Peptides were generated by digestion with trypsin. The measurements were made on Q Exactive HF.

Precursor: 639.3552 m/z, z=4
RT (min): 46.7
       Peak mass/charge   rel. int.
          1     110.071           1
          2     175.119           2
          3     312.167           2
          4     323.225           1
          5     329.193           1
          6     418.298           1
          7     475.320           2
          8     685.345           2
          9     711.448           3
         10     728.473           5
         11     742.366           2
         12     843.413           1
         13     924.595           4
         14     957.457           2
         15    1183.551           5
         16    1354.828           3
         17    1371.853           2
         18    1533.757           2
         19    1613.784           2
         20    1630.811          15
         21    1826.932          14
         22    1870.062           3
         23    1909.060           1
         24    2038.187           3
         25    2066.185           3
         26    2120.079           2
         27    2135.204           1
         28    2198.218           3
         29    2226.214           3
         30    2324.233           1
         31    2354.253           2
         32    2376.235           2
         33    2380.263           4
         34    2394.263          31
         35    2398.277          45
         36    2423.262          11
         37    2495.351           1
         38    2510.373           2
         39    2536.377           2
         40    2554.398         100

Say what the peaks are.
* 175.119 = y_1
* 329.193 = y_3
* 685.345 = y_6
* 742.366 = y_7
* 843.413 = y_8
* 957.457 = y_9
* 1183.551 = y_11
* 1533.757 = y_14
* 1630.811 = y_15
* 1826.932 = y_17
* 418.298 = b_1
* 475.320 = b_2
* 728.473 = b_4
* 924.595 = b_6
* 1371.853 = b_10
* 1870.062 = b_15
* 2066.185 = b_17
* 2226.214 = b_18
* 312.167 = y_3-17
* 1613.784 = y_15-17
* 2120.079 = y_20-17
* 711.448 = b_4-17
* 1354.828 = b_10-17
* 2038.187 = a_17
* 2198.218 = a_18
* 2554.398 = precursor

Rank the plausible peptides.
(+304.21)-LGPRPVPPPRPENTGPVC(+57.02)PGR (confidence 99%)

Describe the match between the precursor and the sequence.
Compared with the calculated m/z (639.3553), the error amounts to -0.2 ppm.

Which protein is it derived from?
Caskin-2 (Caskin2, A6HKQ8), residues 1121 to 1141.

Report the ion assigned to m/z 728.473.
The identity of the m/z 728.473 peak is b_4: the first 4 residues (LGPR), charge 1+.

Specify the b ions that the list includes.
b1, b2, b4, b6, b10, b15, b17 and b18.